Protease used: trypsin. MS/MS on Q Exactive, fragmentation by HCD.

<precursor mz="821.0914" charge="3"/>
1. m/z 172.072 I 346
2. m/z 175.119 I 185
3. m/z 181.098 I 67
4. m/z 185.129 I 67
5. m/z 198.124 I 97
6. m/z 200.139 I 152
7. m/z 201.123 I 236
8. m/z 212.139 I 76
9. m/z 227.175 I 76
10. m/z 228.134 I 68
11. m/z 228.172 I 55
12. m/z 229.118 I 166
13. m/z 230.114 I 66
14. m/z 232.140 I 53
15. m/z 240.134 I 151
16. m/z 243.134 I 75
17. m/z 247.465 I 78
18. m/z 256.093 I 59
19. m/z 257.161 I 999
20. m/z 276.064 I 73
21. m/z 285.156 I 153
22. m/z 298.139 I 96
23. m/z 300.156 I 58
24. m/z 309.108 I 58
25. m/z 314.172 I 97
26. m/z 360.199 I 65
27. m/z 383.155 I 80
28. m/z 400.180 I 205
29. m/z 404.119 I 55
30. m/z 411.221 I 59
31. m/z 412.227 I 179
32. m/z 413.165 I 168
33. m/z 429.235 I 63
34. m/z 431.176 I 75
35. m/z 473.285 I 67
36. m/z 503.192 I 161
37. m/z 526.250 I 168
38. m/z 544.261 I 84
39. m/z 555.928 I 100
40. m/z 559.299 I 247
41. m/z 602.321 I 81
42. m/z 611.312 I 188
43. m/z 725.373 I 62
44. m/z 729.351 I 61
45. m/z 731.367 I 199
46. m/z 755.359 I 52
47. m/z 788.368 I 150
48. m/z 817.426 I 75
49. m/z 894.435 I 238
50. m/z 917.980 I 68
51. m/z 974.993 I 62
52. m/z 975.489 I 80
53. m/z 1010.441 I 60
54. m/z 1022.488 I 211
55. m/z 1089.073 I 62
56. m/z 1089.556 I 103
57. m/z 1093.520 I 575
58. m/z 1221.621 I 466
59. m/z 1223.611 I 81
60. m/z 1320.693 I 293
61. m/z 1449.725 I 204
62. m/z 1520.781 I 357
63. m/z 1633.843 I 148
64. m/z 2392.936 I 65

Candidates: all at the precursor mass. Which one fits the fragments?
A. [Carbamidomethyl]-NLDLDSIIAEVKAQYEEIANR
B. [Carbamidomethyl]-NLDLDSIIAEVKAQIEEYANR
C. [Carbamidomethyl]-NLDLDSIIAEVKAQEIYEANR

It's A: [Carbamidomethyl]-NLDLDSIIAEVKAQYEEIANR.

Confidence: 85%
Annotation:
257.161 a2
1093.520 y9
1221.621 y10
1520.781 y13
172.072 b1
1320.693 y11
894.435 y7
201.123 int. SI
1022.488 y8
400.180 b3
1449.725 y12
731.367 y6
611.312 y10 2+
175.119 y1
229.118 int. LD
285.156 b2
200.139 int. KA
1633.843 y14
314.172 int. IAE
602.321 y5
1223.611 b11-NH3
975.489 y17 2+ 13C
383.155 b3-NH3
227.175 int. II
817.426 y14 2+
243.134 int. EI
431.176 int. DLDS
473.285 y4
185.129 int. IA
360.199 y3
429.235 int. LDSI
725.373 y12 2+
1089.073 y19 2+
974.993 y17 2+
300.156 int. AEV
228.172 int. VK